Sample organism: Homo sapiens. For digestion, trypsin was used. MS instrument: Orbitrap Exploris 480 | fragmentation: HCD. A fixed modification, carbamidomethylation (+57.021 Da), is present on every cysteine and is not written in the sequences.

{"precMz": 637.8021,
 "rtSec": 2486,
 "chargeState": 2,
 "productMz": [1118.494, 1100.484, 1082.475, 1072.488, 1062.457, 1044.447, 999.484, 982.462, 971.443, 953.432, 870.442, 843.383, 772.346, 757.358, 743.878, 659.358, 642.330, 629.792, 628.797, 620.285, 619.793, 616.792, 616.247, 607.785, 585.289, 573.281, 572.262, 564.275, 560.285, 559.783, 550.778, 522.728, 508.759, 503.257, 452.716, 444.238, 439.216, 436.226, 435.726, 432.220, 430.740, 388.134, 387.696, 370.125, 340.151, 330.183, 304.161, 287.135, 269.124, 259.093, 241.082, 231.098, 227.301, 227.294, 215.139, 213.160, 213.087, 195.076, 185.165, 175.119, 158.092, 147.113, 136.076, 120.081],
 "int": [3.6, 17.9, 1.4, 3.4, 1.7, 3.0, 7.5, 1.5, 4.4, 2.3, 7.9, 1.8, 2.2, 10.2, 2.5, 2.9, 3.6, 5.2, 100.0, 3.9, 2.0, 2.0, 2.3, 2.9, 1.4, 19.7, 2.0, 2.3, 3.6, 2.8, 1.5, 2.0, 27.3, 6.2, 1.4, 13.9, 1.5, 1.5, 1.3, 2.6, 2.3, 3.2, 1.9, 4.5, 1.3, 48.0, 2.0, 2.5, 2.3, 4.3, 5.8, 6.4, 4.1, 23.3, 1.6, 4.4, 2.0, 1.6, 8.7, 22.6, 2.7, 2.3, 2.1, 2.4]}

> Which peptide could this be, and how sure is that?
EEELDRAQER (confidence 99%)

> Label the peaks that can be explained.
y(1)-NH3: 158.092
y(1): 175.119
a(2): 231.098
b(2)-H2O: 241.082
b(2): 259.093
y(2)-NH3: 287.135
y(2): 304.161
y(5)²⁺: 330.183
b(3)-H2O: 370.125
y(6)²⁺: 387.696
b(3): 388.134
y(3): 432.220
y(7)-NH3²⁺: 435.726
y(7)²⁺: 444.238
y(4): 503.257
y(8)²⁺: 508.759
y(9)-H2O²⁺: 564.275
y(9)²⁺: 573.281
b(5): 616.247
precursor-H2O²⁺: 628.797
y(5)-NH3: 642.330
y(5): 659.358
y(6)-NH3: 757.358
b(6): 772.346
b(7): 843.383
y(7)-NH3: 870.442
b(8)-H2O: 953.432
b(8): 971.443
y(8)-NH3: 999.484
a(9): 1072.488
b(9)-H2O: 1082.475
b(9): 1100.484

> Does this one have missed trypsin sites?
1, located after R6.